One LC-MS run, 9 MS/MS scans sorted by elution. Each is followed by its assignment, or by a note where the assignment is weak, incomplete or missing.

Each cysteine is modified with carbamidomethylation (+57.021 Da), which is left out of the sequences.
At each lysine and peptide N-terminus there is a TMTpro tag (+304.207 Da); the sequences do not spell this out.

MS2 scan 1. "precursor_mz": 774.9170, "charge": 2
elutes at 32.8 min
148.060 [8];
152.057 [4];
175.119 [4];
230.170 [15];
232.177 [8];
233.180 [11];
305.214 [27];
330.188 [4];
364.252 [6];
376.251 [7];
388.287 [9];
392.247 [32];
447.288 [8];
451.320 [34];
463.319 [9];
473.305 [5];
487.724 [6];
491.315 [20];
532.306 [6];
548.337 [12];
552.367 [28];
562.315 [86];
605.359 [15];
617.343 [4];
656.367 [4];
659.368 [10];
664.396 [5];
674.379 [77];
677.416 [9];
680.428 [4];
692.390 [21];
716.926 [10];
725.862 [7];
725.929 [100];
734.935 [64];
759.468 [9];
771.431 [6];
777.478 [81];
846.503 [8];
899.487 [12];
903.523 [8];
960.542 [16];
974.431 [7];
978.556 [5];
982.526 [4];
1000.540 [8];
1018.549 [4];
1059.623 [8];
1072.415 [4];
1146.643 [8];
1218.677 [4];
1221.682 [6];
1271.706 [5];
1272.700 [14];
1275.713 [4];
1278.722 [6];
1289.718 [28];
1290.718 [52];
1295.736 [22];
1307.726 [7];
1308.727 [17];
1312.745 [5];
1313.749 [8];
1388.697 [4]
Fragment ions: 451.320 -> y1 +K; 552.367 -> y2 +T; 680.428 -> y3 +Q; 777.478 -> y4 +P; 392.247 -> b1 +S; 491.315 -> b2 +V; 548.337 -> b3 +G; 605.359 -> b4 +G; 759.468 -> y4-18; 846.503 -> y5-98; 903.523 -> y6-98; 960.542 -> y7-98; 473.305 -> b2-18; 674.379 -> b5-98; 771.431 -> b6-98; 899.487 -> b7-98; 1000.540 -> b8-98; 364.252 -> a1; 463.319 -> a2; 725.929 -> precursor-98^2+; 305.214 -> intact tag
Best match: SVGGS[Phospho]PQTK
Estimated confidence: 0.99
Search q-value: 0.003; Protein match: Dematin (DMTN, Q08495); Residues: 152-160; Precursor neutral mass: 1547.819 Da

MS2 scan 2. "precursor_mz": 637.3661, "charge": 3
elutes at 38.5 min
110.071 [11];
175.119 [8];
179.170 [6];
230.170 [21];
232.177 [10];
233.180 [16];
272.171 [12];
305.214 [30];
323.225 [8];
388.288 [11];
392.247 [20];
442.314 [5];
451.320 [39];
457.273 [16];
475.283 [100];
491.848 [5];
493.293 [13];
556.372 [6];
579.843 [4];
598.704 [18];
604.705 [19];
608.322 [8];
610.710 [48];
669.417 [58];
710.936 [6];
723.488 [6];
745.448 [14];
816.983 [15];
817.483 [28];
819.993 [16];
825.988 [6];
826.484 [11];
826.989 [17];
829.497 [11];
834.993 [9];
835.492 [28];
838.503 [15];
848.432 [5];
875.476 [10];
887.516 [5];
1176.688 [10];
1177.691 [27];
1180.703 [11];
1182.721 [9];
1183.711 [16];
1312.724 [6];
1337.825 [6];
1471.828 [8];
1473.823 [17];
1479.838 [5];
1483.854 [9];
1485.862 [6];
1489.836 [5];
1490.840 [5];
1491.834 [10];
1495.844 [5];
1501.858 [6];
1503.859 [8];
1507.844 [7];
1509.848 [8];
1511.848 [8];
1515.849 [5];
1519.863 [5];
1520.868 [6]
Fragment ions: 451.320 -> y1 +K; 442.314 -> y2^2+ +K; 491.848 -> y3^2+ +V; 556.372 -> y4^2+ +E; 1337.825 -> y6 +PE; 669.417 -> y6^2+; 392.247 -> b1 +S; 710.936 -> y7-98^2+; 475.283 -> b2-98; 604.705 -> precursor-98^3+; 887.516 -> int(PEEVK); 305.214 -> intact tag
Best match: ST[Phospho]PEEVKK
Estimated confidence: 0.99
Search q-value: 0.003; Protein match: Cofilin-1 (CFL1, P23528); Residues: 24-31; Precursor neutral mass: 1909.076 Da

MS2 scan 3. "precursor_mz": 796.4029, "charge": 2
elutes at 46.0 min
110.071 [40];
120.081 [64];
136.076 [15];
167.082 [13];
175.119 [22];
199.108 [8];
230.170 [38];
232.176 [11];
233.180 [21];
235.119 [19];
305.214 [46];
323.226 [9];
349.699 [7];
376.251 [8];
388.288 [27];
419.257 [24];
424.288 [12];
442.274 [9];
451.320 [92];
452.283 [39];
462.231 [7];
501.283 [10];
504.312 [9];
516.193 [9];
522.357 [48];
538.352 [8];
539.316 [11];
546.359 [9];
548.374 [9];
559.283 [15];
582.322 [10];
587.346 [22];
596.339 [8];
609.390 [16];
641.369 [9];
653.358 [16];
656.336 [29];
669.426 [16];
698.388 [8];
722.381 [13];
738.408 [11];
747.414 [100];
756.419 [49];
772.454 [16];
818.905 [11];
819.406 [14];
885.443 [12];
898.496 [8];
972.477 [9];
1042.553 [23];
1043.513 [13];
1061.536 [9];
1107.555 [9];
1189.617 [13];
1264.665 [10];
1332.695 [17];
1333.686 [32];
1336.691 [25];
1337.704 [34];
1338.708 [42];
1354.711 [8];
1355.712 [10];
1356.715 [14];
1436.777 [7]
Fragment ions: 451.320 -> y1 +K; 522.357 -> y2 +A; 609.390 -> y3 +S; 772.454 -> y4 +Y; 452.283 -> b1 +F; 539.316 -> b2 +S; 596.339 -> b3 +G; 653.358 -> b4 +G; 898.496 -> y6-98; 1042.553 -> y8-98; 722.381 -> b5-98; 885.443 -> b6-98; 972.477 -> b7-98; 1043.513 -> b8-98; 424.288 -> a1; 747.414 -> precursor-98^2+; 120.081 -> imm. F; 136.076 -> imm. Y; 305.214 -> intact tag
Best match: FSGGS[Phospho]YSAK
Estimated confidence: 0.99
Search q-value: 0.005; Protein match: Serine/threonine-protein kinase MRCK alpha (CDC42BPA, Q5VT25); Residues: 1650-1658; Precursor neutral mass: 1590.791 Da

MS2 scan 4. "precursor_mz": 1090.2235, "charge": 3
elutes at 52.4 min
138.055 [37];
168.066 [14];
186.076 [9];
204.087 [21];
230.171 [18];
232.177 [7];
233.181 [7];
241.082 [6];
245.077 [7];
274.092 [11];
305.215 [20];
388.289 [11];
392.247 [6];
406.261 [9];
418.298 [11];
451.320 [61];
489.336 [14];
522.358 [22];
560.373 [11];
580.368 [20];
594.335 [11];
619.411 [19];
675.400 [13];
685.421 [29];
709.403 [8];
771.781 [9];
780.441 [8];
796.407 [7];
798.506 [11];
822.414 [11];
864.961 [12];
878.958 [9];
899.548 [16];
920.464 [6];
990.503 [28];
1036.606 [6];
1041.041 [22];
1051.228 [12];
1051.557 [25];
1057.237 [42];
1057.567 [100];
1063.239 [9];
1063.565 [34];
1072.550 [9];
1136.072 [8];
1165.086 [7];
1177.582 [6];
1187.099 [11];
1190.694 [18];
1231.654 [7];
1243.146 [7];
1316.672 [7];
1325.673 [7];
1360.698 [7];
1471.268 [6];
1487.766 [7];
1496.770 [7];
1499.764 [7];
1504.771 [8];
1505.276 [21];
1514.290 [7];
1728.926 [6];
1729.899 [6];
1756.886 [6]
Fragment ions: 451.320 -> y1 +K; 522.358 -> y2 +A; 685.421 -> y3 +Y; 798.506 -> y4 +I; 899.548 -> y5 +T; 1036.606 -> y6 +H; 1190.694 -> y8 +PG; 406.261 -> b1 +T; 796.407 -> b5; 1072.550 -> b7 +IY; 822.414 -> b13^2+; 878.958 -> b14^2+ +I; 990.503 -> b17-98^2+; 1136.072 -> b20-98^2+; 1243.146 -> b22-98^2+; 1057.237 -> precursor-98^3+; 305.215 -> intact tag; 1057.567 -> precursor-98^3+ isotope
Best match: TSSESIYSRPGSSIPGS[Phospho]PGHTIYAK at M+1
Estimated confidence: 0.98
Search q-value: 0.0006; Protein match: Actin-binding LIM protein 1 (ABLIM1, O14639); Residues: 351-375; Precursor neutral mass: 3267.649 Da (M+1 peak)

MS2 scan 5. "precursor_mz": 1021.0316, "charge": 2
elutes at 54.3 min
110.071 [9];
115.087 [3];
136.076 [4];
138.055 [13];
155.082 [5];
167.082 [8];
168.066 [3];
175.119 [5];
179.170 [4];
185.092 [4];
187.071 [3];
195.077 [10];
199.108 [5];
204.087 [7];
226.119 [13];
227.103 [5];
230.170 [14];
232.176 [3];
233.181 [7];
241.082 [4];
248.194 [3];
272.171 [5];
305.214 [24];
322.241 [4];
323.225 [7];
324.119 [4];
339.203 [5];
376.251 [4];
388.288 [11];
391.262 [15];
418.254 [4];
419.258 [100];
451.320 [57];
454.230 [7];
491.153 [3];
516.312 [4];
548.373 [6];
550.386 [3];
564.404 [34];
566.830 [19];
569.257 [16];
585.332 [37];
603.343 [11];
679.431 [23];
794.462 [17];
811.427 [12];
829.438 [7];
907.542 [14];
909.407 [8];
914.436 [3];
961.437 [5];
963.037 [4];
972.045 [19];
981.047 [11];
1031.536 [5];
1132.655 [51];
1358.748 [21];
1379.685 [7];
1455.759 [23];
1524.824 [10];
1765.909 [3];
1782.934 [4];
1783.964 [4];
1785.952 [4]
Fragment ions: 451.320 -> y1 +K; 564.404 -> y2 +I; 679.431 -> y3 +D; 794.462 -> y4 +D; 907.542 -> y5 +L; 1132.655 -> y7 +PQ; 566.830 -> y7^2+; 1358.748 -> y9 +PE; 419.258 -> b1 +N; 516.312 -> b2 +P; 909.407 -> b5 +S[Phospho]PE; 1524.824 -> y11-98; 585.332 -> b3-98; 811.427 -> b5-98; 1379.685 -> b10-98; 391.262 -> a1; 972.045 -> precursor-98^2+; 199.108 -> int(PE-28); 226.119 -> int(PQ); 227.103 -> int(PE); 339.203 -> int(PQL); 454.230 -> int(PQLD); 491.153 -> int(PS[Phospho]PE); 569.257 -> int(PQLDD); 305.214 -> intact tag
Best match: NPS[Phospho]PEPQLDDIK
Estimated confidence: 0.99
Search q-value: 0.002; Protein match: ELL-associated factor 1 (EAF1, Q96JC9); Residues: 163-174; Precursor neutral mass: 2040.049 Da

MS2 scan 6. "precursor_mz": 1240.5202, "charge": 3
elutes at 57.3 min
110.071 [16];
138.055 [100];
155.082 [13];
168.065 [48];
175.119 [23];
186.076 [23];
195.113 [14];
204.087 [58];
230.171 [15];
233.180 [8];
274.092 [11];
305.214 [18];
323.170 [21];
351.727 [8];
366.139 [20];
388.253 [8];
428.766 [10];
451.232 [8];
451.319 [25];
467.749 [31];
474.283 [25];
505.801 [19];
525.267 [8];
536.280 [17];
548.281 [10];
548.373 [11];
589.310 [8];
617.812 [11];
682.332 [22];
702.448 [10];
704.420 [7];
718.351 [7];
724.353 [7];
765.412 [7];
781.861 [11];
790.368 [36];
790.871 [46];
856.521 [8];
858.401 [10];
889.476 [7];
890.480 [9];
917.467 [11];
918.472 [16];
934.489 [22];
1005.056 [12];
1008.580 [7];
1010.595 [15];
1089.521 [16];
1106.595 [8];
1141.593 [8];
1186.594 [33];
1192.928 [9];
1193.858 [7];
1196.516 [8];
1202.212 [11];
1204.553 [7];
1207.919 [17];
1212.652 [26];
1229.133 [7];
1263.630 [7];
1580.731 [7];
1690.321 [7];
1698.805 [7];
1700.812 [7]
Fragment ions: 175.119 -> y1 +R; 474.283 -> y3 +WI; 589.310 -> y4 +D; 718.351 -> y5 +E; 1089.521 -> y8 +ELE; 1204.553 -> y9 +D; 934.489 -> b5; 467.749 -> b5^2+; 536.280 -> b6^2+ +H; 617.812 -> b7^2+ +Y; 682.332 -> b8^2+ +E; 790.368 -> b10^2+ +TD; 917.467 -> b5-17; 781.861 -> b10-17^2+; 110.071 -> imm. H; 305.214 -> intact tag; 790.871 -> b10^2+ isotope; 918.472 -> b5-17 isotope
Best match: RTEQDHYETDYTTGGES[Phospho]CDELEEDWIR at M+1
Estimated confidence: 0.30
Alternatives: RTEQDHYETDY[Phospho]TTGGESCDELEEDWIR at M+1 [0.30]; RTEQDHYETDYTT[Phospho]GGESCDELEEDWIR at M+1 [0.15]; RTEQDHYETDYT[Phospho]TGGESCDELEEDWIR at M+1 [0.10]
Localization is not certain.
Protein match: Occludin (OCLN, Q16625); Residues: 392-418; Precursor neutral mass: 3718.539 Da (M+1 peak)

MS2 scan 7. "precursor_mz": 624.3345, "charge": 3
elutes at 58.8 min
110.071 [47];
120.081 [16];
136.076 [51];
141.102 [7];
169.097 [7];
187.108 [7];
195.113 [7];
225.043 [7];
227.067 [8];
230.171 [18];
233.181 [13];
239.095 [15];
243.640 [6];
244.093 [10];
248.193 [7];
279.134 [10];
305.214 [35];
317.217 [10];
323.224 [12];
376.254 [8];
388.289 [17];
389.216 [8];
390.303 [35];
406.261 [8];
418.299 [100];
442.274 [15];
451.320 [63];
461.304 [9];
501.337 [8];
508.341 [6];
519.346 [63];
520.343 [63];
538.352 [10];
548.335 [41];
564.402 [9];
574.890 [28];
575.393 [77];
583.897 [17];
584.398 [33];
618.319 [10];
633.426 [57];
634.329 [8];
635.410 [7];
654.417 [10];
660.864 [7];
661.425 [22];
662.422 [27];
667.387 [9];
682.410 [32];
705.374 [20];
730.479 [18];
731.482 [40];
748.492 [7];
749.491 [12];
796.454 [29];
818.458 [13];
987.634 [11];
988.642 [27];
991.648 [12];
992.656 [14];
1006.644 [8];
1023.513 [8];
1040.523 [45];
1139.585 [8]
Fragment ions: 451.320 -> y1 +K; 618.319 -> y2 +S[Phospho]; 418.299 -> b1 +I; 519.346 -> b2 +T; 682.410 -> b3 +Y; 796.454 -> b4 +N; 1040.523 -> b6 +ED; 1139.585 -> b7 +V; 520.343 -> y2-98; 633.426 -> y3-98; 317.217 -> y3-98^2+; 501.337 -> b2-18; 390.303 -> a1; 654.417 -> a3; 244.093 -> int(NE); 136.076 -> imm. Y; 305.214 -> intact tag
Best match: ITYNEDVLS[Phospho]K at M+1
Estimated confidence: 0.99
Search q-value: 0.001; Protein match: E3 ubiquitin-protein ligase ZNRF2 (ZNRF2, Q8NHG8); Residues: 185-194; Precursor neutral mass: 1869.982 Da (M+1 peak)

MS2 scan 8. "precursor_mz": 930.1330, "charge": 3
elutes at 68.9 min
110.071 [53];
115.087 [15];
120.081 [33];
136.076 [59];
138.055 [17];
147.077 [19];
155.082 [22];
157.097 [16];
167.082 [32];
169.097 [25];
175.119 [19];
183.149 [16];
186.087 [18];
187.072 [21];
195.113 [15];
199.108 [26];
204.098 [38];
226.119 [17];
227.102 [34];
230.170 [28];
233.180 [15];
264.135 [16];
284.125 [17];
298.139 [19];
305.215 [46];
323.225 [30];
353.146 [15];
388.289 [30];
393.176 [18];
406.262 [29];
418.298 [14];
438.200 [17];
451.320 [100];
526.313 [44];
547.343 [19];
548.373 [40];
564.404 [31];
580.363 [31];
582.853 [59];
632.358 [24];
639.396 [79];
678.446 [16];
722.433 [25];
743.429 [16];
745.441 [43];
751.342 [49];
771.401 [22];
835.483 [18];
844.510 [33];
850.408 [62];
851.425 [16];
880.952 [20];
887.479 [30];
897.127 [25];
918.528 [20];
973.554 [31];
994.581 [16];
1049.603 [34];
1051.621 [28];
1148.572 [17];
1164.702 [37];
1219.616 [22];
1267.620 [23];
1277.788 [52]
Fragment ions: 451.320 -> y1 +K; 580.363 -> y2 +E; 743.429 -> y3 +Y; 887.479 -> y5 +GS; 406.262 -> b1 +T; 632.358 -> b3 +PE; 745.441 -> b4 +L; 844.510 -> b5 +V; 973.554 -> b6 +E; 136.076 -> imm. Y; 305.215 -> intact tag
Best match: TPELVELS[Phospho]SDSEDLGSYEK at M+2
Estimated confidence: 0.50
Alternatives: TPELVELSS[Phospho]DSEDLGSYEK at M+2 [0.20]; TPELVELSSDS[Phospho]EDLGSYEK at M+2 [0.15]
Localization is not certain.
Protein match: E3 ubiquitin-protein ligase Topors (TOPORS, Q9NS56); Residues: 491-509; Precursor neutral mass: 2787.377 Da (M+2 peak)

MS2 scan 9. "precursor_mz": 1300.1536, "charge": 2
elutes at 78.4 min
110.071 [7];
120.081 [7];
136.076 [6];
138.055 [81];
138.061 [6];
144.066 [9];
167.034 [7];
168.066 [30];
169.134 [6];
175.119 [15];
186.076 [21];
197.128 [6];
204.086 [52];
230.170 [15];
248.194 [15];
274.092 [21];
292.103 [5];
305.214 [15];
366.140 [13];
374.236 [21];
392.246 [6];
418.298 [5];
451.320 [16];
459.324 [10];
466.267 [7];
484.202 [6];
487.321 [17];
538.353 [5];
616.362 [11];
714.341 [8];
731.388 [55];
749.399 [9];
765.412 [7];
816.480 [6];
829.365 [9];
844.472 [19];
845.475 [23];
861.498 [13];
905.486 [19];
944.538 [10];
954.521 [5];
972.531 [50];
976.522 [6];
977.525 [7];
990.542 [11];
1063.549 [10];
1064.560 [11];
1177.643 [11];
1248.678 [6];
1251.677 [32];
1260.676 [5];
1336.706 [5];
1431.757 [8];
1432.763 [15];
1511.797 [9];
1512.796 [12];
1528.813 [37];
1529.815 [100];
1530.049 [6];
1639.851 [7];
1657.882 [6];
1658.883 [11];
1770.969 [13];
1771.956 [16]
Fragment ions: 175.119 -> y1 +R; 905.486 -> y8; 976.522 -> y9 +A; 1063.549 -> y10 +S; 1431.757 -> y14; 1528.813 -> y15 +P; 714.341 -> b3 +S[Phospho]IE; 829.365 -> b4 +D; 1511.797 -> y15-17; 1639.851 -> y16-17; 487.321 -> b2-98; 616.362 -> b3-98; 731.388 -> b4-98; 844.472 -> b5-98; 972.531 -> b6-98; 466.267 -> int(PPSAL); 120.081 -> imm. F; 305.214 -> intact tag; 845.475 -> b5-98 isotope; 977.525 -> y9 isotope; 1064.560 -> y10 isotope; 1432.763 -> y14 isotope; 1512.796 -> y15-17 isotope; 1529.815 -> y15 isotope
Best match: S[Phospho]IEDLQPPSALSAPFTNSLAR at M+1
Estimated confidence: 0.90
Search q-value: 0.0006; Protein match: Formin-like protein 3 (FMNL3, Q8IVF7); Residues: 174-194; Precursor neutral mass: 2598.293 Da (M+1 peak)

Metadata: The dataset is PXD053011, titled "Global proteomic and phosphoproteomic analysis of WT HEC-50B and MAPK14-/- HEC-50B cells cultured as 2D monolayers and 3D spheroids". Derived from Homo sapiens. Digestion: trypsin. Fragmentation: HCD; instrument: Orbitrap Exploris 480.